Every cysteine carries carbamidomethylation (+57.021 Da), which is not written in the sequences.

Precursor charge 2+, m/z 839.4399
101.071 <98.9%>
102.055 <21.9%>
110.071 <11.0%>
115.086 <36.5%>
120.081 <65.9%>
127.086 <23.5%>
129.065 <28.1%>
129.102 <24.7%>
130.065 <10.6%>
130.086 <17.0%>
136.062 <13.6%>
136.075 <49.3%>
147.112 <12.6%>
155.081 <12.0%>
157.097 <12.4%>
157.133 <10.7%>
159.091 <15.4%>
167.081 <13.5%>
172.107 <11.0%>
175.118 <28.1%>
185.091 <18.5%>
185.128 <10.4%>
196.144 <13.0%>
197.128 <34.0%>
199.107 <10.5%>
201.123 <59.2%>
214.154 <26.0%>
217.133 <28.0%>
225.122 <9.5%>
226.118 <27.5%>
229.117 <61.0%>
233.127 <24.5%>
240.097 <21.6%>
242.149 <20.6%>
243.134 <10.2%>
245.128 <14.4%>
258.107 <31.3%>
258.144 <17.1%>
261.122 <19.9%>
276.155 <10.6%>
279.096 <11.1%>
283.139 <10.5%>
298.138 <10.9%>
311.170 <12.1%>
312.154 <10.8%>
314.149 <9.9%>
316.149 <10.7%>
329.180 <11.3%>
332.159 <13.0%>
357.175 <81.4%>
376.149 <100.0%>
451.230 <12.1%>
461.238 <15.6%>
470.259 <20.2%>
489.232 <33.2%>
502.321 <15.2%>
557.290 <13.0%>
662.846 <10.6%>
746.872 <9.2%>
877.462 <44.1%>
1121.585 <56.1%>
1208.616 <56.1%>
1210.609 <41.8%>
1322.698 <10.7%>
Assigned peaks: 147.112 y1 | 276.155 y2 | 502.321 y4 | 877.462 y7 | 1121.585 y9 | 1208.616 y10 | 229.117 b2 | 357.175 b3 | 470.259 b4 | 557.290 b5 | 129.102 y1-H2O | 130.086 y1-NH3 | 258.144 y2-H2O | 201.123 a2 | 329.180 a3 | 314.149 internal SPF-H2O | 332.159 internal SPF | 376.149 internal PYD | 489.232 internal PYDL | 101.071 imm. Q | 102.055 imm. E | 120.081 imm. F | 136.075 imm. Y
Suggested sequence: VEQISPFPYDLIEK
Certainty: 99%
Mods: none; Molecular formula: C79H120N16O24; Calculated mass: 1676.8661 Da; Precursor error: -0.5 ppm; Matched intensity: 56%; Bond coverage: 8 of 13; Precursor neutral mass: 1676.865 Da

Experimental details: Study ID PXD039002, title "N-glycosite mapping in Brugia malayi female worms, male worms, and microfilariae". The sample under study is from Brugia malayi. Recorded for this sample: material: microfilariae; time: microfilariae; treatment: PNGase F deglycosylation in 18O water; extract: total tryptic peptides (no enrichment). The enzyme used for digestion was trypsin. Fragmentation was carried out by HCD, with Q Exactive as the instrument.